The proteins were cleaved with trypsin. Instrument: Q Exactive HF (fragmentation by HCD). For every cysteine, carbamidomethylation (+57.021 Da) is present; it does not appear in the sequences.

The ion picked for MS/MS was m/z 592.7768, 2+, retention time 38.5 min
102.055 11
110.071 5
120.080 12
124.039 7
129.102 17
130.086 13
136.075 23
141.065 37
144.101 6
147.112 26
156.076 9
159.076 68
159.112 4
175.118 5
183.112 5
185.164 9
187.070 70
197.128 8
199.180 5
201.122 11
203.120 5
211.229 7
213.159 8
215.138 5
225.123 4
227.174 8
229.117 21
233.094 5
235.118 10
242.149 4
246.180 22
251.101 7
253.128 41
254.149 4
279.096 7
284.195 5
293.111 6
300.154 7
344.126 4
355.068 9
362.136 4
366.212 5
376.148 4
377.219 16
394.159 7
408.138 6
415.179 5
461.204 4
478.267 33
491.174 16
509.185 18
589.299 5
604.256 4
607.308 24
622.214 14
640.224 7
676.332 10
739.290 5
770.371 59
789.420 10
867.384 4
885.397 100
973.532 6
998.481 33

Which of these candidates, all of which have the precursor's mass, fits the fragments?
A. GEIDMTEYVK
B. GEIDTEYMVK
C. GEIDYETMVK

Answer: C (GEIDYETMVK). b and y ions matched: 8 for A, 9 for B and 11 for C.

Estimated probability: 99%
Interpreted peaks:
y7 885.397
b2 187.070
a2 159.076
y6 770.371
y8 998.481
y4 478.267
y1 147.112
y5 607.308
imm Y 136.075
y2 246.180
internal ID 229.117
internal DYET 509.185
y1-18 129.102
y3 377.219
y1-17 130.086
internal ID-28 201.122
imm E 102.055
internal DY-28 251.101
internal DY 279.096
internal YET 394.159
b3 300.154
internal YE 293.111
internal DYE 408.138
internal TM 233.094
y5-18 589.299
b4 415.179
internal ETM 362.136
internal ETM-18 344.126
y7-18 867.384
internal ETMV 461.204
internal YET-18 376.148